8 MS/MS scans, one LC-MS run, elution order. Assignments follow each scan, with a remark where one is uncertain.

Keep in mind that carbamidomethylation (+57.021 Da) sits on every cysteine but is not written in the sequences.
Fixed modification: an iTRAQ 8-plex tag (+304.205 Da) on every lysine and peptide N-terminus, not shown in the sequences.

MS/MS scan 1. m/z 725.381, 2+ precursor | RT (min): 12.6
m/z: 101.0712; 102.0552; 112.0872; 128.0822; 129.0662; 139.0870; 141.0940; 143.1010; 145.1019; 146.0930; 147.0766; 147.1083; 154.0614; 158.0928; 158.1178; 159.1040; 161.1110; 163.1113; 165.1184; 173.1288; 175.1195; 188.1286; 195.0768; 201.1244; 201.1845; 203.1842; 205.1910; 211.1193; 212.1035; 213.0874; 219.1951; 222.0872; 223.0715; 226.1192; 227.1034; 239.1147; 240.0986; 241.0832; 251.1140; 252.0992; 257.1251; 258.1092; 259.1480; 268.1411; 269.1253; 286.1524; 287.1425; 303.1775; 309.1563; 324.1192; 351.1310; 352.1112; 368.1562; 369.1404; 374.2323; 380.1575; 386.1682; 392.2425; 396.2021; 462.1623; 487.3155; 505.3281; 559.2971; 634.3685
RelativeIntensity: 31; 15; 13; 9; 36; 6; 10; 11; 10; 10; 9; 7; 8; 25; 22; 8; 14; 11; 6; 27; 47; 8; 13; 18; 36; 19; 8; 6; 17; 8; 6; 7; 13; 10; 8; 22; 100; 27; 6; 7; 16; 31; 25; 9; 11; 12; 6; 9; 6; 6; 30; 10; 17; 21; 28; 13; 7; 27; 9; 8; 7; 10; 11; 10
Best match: SLEQEQQQR
How sure: very strong
Peak assignments:
* 175.1195 = y1
* 303.1775 = y2
* 559.2971 = y4
* 392.2425 = b1
* 505.3281 = b2
* 634.3685 = b3
* 158.0928 = y1-NH3
* 286.1524 = y2-NH3
* 487.3155 = b2-H2O
* 101.0712 = immonium Q
* 102.0552 = immonium E
* 112.0872 = immonium R-NH3

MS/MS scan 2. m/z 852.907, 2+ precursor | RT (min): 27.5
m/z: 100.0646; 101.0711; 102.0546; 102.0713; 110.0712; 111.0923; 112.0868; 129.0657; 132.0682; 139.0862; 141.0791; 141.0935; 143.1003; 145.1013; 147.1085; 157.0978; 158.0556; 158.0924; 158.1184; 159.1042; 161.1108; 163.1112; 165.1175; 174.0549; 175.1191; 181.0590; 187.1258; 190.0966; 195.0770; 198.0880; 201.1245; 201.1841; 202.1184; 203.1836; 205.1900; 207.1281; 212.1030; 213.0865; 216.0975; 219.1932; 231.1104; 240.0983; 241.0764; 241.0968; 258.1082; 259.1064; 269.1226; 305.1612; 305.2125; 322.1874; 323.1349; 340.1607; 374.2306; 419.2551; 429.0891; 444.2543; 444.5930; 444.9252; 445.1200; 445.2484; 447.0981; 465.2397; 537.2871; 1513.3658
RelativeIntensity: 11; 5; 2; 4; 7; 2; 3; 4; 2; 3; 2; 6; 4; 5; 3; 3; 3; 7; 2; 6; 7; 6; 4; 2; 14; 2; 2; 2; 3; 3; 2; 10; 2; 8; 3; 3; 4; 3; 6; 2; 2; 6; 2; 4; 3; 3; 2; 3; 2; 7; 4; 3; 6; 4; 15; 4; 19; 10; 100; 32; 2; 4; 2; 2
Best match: no confident match

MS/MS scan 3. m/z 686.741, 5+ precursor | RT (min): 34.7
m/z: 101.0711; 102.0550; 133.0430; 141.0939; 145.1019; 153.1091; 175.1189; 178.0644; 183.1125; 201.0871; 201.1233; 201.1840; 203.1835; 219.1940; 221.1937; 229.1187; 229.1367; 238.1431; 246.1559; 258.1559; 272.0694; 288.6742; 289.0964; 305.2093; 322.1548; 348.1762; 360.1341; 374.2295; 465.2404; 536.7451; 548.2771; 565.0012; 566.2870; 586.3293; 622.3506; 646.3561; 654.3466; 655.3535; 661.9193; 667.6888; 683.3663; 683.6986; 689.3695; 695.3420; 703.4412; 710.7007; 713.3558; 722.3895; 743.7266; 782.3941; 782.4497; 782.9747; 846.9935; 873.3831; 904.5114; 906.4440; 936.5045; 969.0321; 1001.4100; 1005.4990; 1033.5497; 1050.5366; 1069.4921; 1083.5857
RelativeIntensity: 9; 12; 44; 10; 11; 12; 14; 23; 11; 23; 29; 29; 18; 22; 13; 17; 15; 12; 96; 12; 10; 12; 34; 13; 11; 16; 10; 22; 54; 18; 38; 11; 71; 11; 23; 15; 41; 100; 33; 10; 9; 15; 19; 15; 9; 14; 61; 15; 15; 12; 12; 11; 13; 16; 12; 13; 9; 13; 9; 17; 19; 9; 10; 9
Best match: CTFCQAEVEEDESAM[+15.9949]PKKDAR
How sure: very strong
Peak assignments:
* 175.1189 = y1
* 246.1559 = y2
* 661.9193 = y6²⁺
* 586.3293 = y10³⁺
* 936.5045 = y11²⁺
* 667.6888 = y12³⁺
* 710.7007 = y13³⁺
* 743.7266 = y14³⁺
* 906.4440 = y18³⁺
* 465.2404 = b1
* 566.2870 = b2
* 713.3558 = b3
* 873.3831 = b4
* 904.5114 = y11-CH4SO²⁺
* 548.2771 = b2-H2O
* 695.3420 = b3-H2O
* 360.1341 = int CQA
* 101.0711 = immonium Q
* 102.0550 = immonium E
* 133.0430 = immonium C(cam)
* 305.2093 = tag ion

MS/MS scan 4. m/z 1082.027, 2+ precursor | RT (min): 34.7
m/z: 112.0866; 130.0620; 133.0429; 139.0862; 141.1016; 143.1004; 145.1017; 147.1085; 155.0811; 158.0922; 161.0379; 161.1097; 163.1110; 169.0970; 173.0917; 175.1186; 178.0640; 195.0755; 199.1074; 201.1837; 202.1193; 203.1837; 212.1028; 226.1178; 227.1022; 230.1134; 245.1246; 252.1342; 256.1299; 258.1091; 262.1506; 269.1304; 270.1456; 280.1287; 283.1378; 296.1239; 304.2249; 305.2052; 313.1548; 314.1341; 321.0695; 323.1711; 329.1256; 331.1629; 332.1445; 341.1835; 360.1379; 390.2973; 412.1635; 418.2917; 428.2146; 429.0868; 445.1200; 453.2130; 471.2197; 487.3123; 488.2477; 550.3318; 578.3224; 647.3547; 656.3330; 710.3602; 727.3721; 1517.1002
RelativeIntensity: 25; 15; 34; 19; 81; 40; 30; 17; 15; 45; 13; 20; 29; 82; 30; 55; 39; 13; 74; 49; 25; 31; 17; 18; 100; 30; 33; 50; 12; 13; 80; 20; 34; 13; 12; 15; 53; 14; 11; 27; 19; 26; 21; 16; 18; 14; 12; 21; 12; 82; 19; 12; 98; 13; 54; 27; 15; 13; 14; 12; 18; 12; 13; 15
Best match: LCCPATATQEAPAPESR
How sure: strong
Peak assignments:
* 175.1186 = y1
* 262.1506 = y2
* 488.2477 = y4
* 656.3330 = y6
* 727.3721 = y7
* 418.2917 = b1
* 578.3224 = b2
* 158.0922 = y1-NH3
* 245.1246 = y2-NH3
* 471.2197 = y4-NH3
* 390.2973 = a1
* 550.3318 = a2
* 710.3602 = a3
* 252.1342 = int PAT-H2O
* 270.1456 = int PAT
* 296.1239 = int PES-H2O
* 314.1341 = int PES
* 329.1256 = int CPA
* 341.1835 = int PATA
* 112.0866 = immonium R-NH3
* 133.0429 = immonium C(cam)

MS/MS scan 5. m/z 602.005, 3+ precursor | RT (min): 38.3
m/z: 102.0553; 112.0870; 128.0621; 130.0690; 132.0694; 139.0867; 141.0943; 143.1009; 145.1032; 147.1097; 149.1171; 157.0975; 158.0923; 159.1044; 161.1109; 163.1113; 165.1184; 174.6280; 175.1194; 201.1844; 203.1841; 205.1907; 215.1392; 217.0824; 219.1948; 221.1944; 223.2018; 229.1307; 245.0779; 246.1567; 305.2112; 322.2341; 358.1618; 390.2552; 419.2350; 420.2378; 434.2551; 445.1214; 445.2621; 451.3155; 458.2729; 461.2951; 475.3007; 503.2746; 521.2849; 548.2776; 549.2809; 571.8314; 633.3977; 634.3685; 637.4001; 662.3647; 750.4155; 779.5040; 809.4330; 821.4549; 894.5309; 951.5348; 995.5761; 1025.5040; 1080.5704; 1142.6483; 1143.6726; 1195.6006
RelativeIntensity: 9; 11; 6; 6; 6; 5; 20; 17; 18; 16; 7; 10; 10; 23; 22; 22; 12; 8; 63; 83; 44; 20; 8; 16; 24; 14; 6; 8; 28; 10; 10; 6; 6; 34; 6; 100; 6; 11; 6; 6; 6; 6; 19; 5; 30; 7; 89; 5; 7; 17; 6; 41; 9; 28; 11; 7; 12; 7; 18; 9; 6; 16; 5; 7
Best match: DELFTDTKAR
How sure: very strong
Peak assignments:
* 175.1194 = y1
* 246.1567 = y2
* 779.5040 = y4
* 390.2552 = y4²⁺
* 894.5309 = y5
* 995.5761 = y6
* 1142.6483 = y7
* 571.8314 = y7²⁺
* 420.2378 = b1
* 549.2809 = b2
* 662.3647 = b3
* 809.4330 = b4
* 1025.5040 = b6
* 158.0923 = y1-NH3
* 229.1307 = y2-NH3
* 521.2849 = a2
* 634.3685 = a3
* 217.0824 = int TD
* 102.0553 = immonium E
* 112.0870 = immonium R-NH3
* 305.2112 = tag ion

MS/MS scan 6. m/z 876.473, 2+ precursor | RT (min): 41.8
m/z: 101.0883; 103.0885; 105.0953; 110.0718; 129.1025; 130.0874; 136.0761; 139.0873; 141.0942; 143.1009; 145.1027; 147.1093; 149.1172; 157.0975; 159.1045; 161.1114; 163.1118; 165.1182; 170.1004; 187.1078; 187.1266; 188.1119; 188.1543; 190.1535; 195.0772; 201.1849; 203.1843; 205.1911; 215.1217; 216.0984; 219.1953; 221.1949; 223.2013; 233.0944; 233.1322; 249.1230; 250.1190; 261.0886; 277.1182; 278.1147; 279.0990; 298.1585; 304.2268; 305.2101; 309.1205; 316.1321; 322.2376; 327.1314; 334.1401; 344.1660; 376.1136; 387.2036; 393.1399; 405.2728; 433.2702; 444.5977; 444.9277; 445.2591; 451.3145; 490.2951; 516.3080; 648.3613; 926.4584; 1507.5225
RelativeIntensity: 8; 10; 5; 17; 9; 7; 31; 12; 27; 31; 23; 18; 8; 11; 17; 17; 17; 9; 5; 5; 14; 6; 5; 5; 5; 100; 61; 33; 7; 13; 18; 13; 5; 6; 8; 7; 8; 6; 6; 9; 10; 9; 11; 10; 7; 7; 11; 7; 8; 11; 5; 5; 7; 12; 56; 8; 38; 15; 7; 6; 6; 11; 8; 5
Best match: QTNYDVFEK
How sure: strong
Peak assignments:
* 451.3145 = y1
* 433.2702 = b1
* 648.3613 = b3
* 926.4584 = b5
* 516.3080 = b2-H2O
* 405.2728 = a1
* 136.0761 = immonium Y
* 305.2101 = tag ion

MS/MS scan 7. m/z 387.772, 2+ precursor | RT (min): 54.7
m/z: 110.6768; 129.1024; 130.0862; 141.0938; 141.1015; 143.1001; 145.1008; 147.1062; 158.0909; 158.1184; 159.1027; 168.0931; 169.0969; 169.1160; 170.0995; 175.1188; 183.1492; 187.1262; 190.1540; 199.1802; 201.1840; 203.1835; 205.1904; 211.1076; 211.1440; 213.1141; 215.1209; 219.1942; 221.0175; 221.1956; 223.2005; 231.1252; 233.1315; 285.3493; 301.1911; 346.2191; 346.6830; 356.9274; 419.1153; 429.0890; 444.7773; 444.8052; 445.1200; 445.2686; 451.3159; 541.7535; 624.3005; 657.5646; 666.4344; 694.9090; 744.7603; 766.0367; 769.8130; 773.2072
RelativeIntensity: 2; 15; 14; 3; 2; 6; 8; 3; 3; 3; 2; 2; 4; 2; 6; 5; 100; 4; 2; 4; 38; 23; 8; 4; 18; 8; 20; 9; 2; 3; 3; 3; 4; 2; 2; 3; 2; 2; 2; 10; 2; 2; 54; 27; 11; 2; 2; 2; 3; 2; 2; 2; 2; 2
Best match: not identified

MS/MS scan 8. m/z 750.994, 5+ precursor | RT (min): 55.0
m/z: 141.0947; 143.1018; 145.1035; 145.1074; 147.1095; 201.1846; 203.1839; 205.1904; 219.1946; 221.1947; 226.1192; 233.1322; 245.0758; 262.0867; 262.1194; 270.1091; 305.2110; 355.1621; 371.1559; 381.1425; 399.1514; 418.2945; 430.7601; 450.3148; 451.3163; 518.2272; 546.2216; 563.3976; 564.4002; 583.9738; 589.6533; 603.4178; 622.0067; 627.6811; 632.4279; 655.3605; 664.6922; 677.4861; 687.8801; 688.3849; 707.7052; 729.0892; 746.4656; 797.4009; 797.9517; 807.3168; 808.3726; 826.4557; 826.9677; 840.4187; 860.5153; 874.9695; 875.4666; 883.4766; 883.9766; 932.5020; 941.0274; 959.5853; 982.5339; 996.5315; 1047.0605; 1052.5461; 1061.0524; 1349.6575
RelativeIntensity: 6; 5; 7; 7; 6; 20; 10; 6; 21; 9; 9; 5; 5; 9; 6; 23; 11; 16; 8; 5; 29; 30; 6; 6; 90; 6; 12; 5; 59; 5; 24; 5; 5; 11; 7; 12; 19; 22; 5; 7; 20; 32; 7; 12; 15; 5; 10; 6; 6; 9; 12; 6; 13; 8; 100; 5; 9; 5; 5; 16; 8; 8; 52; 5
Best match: ITLNNVGHLRGDGDPQEPGDEFFNM[+15.9949]LIK
How sure: very strong
Peak assignments:
* 451.3163 = y1
* 564.4002 = y2
* 677.4861 = y3
* 418.2945 = b1
* 632.4279 = b3
* 746.4656 = b4
* 860.5153 = b5
* 959.5853 = b6
* 797.9517 = b12²⁺
* 826.4557 = b13²⁺
* 883.9766 = b14²⁺
* 589.6533 = b14³⁺
* 932.5020 = b15²⁺
* 622.0067 = b15³⁺
* 996.5315 = b16²⁺
* 664.6922 = b16³⁺
* 1061.0524 = b17²⁺
* 707.7052 = b17³⁺
* 797.4009 = b20³⁺
* 840.4187 = b21³⁺
* 874.9695 = b14-H2O²⁺
* 875.4666 = b14-NH3²⁺
* 1052.5461 = b17-NH3²⁺
* 226.1192 = int PQ
* 245.0758 = int DE
* 262.0867 = int NM[+15.9949]
* 262.1194 = int FN
* 270.1091 = int GDP
* 355.1621 = int PQE
* 399.1514 = int EPGD
* 546.2216 = int PGDEF
* 305.2110 = tag ion
* 826.9677 = b13²⁺ 13C

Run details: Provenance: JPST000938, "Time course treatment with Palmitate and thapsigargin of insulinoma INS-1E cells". Derived from Rattus rattus. Conditions of this sample: material: INS-1E insulinoma cells; strain: INS-1E. Proteins were subjected to digestion with trypsin. Which instrument and fragmentation? LTQ Orbitrap Velos and HCD.